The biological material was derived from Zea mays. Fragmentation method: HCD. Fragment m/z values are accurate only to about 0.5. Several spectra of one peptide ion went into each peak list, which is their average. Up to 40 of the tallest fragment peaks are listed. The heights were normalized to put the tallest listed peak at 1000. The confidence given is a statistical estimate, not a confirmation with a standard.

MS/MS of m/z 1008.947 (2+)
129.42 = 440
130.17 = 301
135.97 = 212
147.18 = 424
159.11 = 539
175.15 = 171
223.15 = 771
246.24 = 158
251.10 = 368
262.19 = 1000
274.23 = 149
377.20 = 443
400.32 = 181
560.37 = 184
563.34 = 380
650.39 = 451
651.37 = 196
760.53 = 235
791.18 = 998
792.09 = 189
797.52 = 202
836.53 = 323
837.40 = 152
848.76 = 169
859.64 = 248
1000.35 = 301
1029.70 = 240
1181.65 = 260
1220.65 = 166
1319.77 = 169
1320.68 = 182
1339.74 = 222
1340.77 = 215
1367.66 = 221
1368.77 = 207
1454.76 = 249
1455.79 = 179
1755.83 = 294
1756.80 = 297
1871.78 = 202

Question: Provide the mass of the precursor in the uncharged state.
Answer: That works out to 2015.879 Da: (m/z − 1.00728) × 2.

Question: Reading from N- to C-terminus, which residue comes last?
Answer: K, lysine.

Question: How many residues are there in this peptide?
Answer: 16 amino acid residues.

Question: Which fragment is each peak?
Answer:
y1-NH3 130.17
Imm-Y 135.97
y1 147.18
Imm-W 159.11
a2 223.15
b2 251.10
y2 262.19
y3 377.20
y4 563.34
y5 650.39
y5 M+1 651.37
y12 2+ 791.18
y6 797.52
b7 836.53
b7 M+1 837.40
y13 2+ 848.76
parent-H2O 2+ 1000.35
y9 1181.65
b10 1220.65
y10-H2O 1319.77
y10-NH3 1320.68
a11 1339.74
b11 1367.66
b11 M+1 1368.77
b12 1454.76
b12 M+1 1455.79
b14 1755.83
b14 M+1 1756.80

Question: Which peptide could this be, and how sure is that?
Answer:
- SYADWGRPTWFSWDDK, 0.99

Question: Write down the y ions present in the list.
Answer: y1, y2, y3, y4, y5, y6, y9, y12 and y13.

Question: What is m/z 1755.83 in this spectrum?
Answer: m/z 1755.83 is b14: the first 14 residues (SYADWGRPTWFSWD), charge 1+.